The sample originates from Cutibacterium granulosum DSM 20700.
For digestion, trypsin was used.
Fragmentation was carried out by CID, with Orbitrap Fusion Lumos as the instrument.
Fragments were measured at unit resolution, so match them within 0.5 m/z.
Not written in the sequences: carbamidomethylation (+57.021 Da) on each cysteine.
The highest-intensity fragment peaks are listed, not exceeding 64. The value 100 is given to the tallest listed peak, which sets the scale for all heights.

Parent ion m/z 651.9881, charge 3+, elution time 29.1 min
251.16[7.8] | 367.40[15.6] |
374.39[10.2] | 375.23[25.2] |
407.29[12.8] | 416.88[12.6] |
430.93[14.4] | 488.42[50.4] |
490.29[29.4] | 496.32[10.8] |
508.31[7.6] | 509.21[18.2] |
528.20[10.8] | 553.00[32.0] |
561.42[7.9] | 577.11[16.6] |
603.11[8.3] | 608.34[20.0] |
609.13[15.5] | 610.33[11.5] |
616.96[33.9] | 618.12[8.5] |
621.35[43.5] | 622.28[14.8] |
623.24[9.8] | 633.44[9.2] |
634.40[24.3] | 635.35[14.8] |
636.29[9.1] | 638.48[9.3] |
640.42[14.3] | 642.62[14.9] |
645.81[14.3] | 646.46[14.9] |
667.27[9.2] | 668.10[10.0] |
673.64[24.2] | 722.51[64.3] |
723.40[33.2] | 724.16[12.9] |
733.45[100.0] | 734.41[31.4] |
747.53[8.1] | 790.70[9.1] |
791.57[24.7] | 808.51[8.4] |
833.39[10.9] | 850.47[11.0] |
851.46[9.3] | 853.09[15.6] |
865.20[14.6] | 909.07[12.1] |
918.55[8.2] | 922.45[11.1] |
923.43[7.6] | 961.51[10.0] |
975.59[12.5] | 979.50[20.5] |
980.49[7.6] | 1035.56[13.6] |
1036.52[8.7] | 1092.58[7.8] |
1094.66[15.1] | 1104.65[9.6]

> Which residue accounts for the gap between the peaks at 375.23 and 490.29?
The spacing of 115.06 matches aspartate (D), whose residue mass is 115.03.

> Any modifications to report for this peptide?
No modifications to list.

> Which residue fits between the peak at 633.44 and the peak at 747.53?
The distance between the peaks is 114.09, which fits the residue mass of asparagine (N), 114.04.

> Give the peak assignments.
375.23 y3, 490.29 y4, 621.35 y5, 722.51 y6, 850.47 y7, 979.50 y8, 1094.66 y9, 909.07 y15^2, 251.16 b2, 407.29 b3, 633.44 b5, 747.53 b6, 374.39 b6^2, 430.93 b7^2, 975.59 b8, 488.42 b8^2, 1104.65 b9, 553.00 b9^2, 616.96 b10^2, 790.70 b13^2, 833.39 y7-NH3, 622.28 y5 13C, 723.40 y6 13C, 980.49 y8 13C

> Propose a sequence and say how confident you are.
HLRPENLDEQTMDTVR
Match confidence: very strong

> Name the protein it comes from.
Aldo/keto reductase (L860_07755, A0A9X5R2M4), residues 253 to 268.

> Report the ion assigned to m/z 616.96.
The annotation at m/z 616.96 is b10^2, which stands for the first 10 residues (HLRPENLDEQ), charge 2+.

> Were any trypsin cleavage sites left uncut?
There are none.